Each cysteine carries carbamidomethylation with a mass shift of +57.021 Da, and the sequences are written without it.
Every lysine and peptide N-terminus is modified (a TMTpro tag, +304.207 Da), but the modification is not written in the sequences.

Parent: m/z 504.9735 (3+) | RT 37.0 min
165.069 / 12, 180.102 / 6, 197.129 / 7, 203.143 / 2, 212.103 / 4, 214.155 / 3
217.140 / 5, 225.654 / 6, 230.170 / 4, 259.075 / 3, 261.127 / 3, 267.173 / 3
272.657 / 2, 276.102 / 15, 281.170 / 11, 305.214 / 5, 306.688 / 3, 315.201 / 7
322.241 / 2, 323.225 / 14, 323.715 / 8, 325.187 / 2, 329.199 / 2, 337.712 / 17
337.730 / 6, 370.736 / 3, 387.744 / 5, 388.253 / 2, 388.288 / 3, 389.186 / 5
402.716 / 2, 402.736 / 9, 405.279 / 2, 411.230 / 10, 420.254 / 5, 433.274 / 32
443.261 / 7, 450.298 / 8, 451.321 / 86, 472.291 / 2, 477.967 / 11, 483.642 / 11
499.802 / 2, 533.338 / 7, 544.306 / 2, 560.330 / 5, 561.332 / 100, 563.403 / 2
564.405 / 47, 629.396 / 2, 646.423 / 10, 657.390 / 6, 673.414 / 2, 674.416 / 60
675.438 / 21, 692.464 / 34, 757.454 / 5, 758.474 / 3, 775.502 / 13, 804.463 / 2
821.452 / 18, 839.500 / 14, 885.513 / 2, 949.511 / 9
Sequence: QQIM[+15.9949]QLK
How sure: 0.99
Calculated mass: 1511.8991 Da
Precursor error: -0.3 ppm
Intensity explained: 72%
Species: Mus musculus
Residues the ladder does not order: none
Peak labels: 261.127: int. IM[+15.9949]; 276.102: int. M[+15.9949]Q; 305.214: whole tag; 388.253: y4-CH4SO++; 389.186: int. QIM[+15.9949]; 405.279: a1; 420.254: y4++; 433.274: b1; 451.321: y1; 483.642: precursor-CH4SO+++; 533.338: a2; 544.306: b2-NH3; 561.332: b2; 564.405: y2; 646.423: a3; 657.390: b3-NH3; 674.416: b3; 675.438: y3-NH3; 692.464: y3; 757.454: b4-CH4SO; 775.502: y4-CH4SO; 821.452: b4; 839.500: y4; 885.513: b5-CH4SO; 949.511: b5

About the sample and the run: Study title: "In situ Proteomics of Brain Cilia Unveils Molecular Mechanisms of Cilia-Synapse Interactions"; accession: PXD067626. In terms of species, the sample is from Mus musculus. Recorded for this sample: extract: streptavidin-enriched biotinylated proteins; fraction: fraction 8. The peptides come from proteins digested with trypsin. Fragmentation = HCD.